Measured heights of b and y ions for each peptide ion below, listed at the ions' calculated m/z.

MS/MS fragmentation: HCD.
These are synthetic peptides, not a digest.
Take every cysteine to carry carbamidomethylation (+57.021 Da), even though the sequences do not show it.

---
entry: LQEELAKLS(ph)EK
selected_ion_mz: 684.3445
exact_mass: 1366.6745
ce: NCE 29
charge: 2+
mz: [147.113,242.150,276.155,371.193,443.154,500.235,556.238,563.773,613.319,627.802,755.370,868.454,925.535,997.497,1126.539]
intensity: [11,100,5,17,5,11,4,4,6,3,17,12,5,11,25]
ion: ["y1","b2","y2","b3","y3","b4","y4","y9 2+","b5","y10 2+","y6","y7","b8","y8","y9"]

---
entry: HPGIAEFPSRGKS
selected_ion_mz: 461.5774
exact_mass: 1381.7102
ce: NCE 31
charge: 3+
mz: [106.050,234.145,235.119,303.156,316.180,389.714,405.224,447.267,476.262,489.754,534.299,546.296,574.807,605.304,623.333,631.352,639.341,752.373,778.421,907.463,978.500]
intensity: [15,3,37,1,38,14,10,2,17,3,14,2,7,48,19,100,3,9,14,6,8]
ion: ["y1","y2","b2","b6 2+","y6 2+","y7 2+","b4","y4","b5","y9 2+","y5","y10 2+","y11 2+","b6","y12 2+","y6","b12 2+","b7","y7","y8","y9"]

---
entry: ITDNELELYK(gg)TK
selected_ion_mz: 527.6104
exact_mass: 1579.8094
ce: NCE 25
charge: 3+
mz: [147.113,215.139,248.160,327.184,383.727,444.209,448.248,490.298,504.790,573.251,626.333,653.362,683.846,686.336,734.370,766.446,815.378,895.488,928.462,1008.572,1137.615]
intensity: [4,14,18,12,18,3,4,45,2,55,6,100,14,16,40,61,35,45,10,6,2]
ion: ["y1","b2","y2","y4 2+","y5 2+","b4","y6 2+","y3","y7 2+","b5","y9 2+","y4","y10 2+","b6","y11 2+","y5","b7","y6","b8","y7","y8"]

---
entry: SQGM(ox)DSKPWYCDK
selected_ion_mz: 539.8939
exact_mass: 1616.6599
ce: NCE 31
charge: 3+
mz: [147.113,216.098,262.140,273.119,293.121,420.155,422.170,434.687,498.734,542.250,585.234,599.763,673.281,701.792,765.821,771.313,868.366,996.461,1083.493,1198.520]
intensity: [16,59,14,8,1,2,23,37,7,22,27,21,9,100,1,15,92,5,6,6]
ion: ["y1","b2","y2","b3","y4 2+","b4","y3","y6 2+","y7 2+","y8 2+","y4","y9 2+","y10 2+","y11 2+","y12 2+","y5","y6","y7","y8","y9"]

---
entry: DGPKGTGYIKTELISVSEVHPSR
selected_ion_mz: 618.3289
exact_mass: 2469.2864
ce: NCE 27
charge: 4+
mz: [175.119,248.635,298.169,359.204,406.206,455.741,496.263,499.257,527.958,555.799,559.796,595.331,612.341,613.294,624.317,676.862,680.859,704.704,724.374,727.386,737.401,776.357,780.917,791.433,811.406,889.441,910.474,938.489,988.023,997.506,1017.536,1110.590]
intensity: [35,25,15,100,30,10,60,25,15,20,10,25,45,15,15,15,25,5,20,35,15,25,5,15,55,35,10,10,5,30,10,5]
ion: ["y1","y4 2+","y5 2+","y3","y7 2+","y8 2+","y4","y9 2+","y14 3+","y10 2+","b11 2+","y5","y11 2+","b7","b12 2+","y12 2+","b13 2+","b20 3+","y6","y13 2+","b14 2+","b8","b15 2+","y14 2+","y7","b9","y8","b18 2+","b19 2+","y9","b10","y10"]